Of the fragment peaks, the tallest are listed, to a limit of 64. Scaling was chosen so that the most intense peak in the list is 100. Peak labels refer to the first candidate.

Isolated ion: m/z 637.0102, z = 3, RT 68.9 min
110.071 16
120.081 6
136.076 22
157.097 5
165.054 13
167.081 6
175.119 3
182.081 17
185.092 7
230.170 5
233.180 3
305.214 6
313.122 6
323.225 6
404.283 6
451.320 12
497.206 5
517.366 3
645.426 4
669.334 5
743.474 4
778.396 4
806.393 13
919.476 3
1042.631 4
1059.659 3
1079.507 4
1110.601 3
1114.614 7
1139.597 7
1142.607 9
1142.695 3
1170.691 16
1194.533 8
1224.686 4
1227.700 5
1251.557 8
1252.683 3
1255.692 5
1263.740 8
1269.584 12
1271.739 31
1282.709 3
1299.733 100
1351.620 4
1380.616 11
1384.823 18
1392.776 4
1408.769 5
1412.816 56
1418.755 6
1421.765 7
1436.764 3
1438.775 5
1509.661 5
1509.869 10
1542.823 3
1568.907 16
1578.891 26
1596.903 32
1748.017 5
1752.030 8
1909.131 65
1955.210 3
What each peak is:
182.081,y1 +Y
313.122,y2 +M
497.206,y4 +PS
404.283,b1 +(tmtpro)-V
517.366,b2 +L
1042.631,b7
1170.691,b8 +Q
1299.733,b9 +E
1412.816,b10 +L
1509.869,b11 +P
1596.903,b12 +S
743.474,b4-NH3
1282.709,b9-NH3
1578.891,b12-H2O
1142.695,a8
1271.739,a9
1384.823,a10
1568.907,a12
157.097,internal PS-CO
167.081,internal PS-H2O
185.092,internal PS
136.076,Y immonium
305.214,whole tag
First choice: (tmtpro)-VLSRPNAQELPSMY
Chance of being right: 99%
Calculated monoisotopic mass: 1908.0100 Da
Mass error: -0.6 ppm
Explained intensity: 56%
Bonds covered: 9 of 13
Protein's organism: Rattus norvegicus
Precursor neutral mass: 1908.009 Da
Order not shown by the fragments: S3-A7

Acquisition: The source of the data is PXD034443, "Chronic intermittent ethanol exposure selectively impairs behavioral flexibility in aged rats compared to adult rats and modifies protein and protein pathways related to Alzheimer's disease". Sample source (organism): Rattus norvegicus. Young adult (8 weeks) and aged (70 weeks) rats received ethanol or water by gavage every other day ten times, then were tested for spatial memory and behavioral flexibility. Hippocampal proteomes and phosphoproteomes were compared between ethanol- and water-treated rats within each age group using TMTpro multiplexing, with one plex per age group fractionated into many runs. The digesting enzyme was trypsin. Instrument | Q Exactive HF.